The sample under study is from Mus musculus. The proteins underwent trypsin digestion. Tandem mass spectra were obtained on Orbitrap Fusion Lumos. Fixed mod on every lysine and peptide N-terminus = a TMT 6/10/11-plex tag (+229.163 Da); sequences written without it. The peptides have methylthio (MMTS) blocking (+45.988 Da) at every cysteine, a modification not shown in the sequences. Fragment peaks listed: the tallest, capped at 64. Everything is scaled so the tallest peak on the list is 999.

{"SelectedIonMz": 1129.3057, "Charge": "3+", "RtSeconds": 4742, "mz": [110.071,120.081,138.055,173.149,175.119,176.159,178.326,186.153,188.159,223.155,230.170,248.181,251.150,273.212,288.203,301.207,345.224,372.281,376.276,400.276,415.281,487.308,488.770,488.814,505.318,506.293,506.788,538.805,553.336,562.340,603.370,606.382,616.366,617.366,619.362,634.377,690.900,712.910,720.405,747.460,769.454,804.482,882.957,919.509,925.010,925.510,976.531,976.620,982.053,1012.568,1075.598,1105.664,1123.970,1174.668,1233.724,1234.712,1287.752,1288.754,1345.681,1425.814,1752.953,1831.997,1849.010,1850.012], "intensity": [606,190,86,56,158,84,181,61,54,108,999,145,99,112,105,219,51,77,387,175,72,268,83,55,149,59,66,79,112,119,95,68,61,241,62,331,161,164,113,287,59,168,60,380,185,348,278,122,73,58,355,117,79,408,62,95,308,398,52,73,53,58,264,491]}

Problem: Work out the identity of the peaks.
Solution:
  376.276 y1
  505.318 y2
  619.362 y3
  976.620 y4
  488.814 y4++
  1105.664 y5
  553.336 y5++
  1849.010 y12
  925.010 y12++
  301.207 b1
  400.276 b2
  487.308 b3
  634.377 b4
  747.460 b5
  804.482 b6
  919.509 b7
  976.531 b8
  1075.598 b9
  1174.668 b10
  1287.752 b11
  712.910 b12++
  769.454 b13++
  1831.997 y12-NH3
  616.366 b4-H2O
  273.212 a1
  372.281 a2
  606.382 a4
  223.155 internal IH-CO
  251.150 internal IH
  110.071 immonium H
  120.081 immonium F
  230.170 cleaved tag
  925.510 y12++ iso1
  1288.754 b11 iso1
  1850.012 y12 iso1

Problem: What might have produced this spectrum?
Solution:
1. AVSFIGN(deam)GVVIHLPGLFEEAEKNEK - 0.99

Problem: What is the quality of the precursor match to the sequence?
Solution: The calculated m/z equals 1129.3040; accordingly, the error equals +1.5 ppm.

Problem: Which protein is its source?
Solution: Adenylosuccinate synthetase isozyme 1 (Adss1, P28650), residues 94 to 118.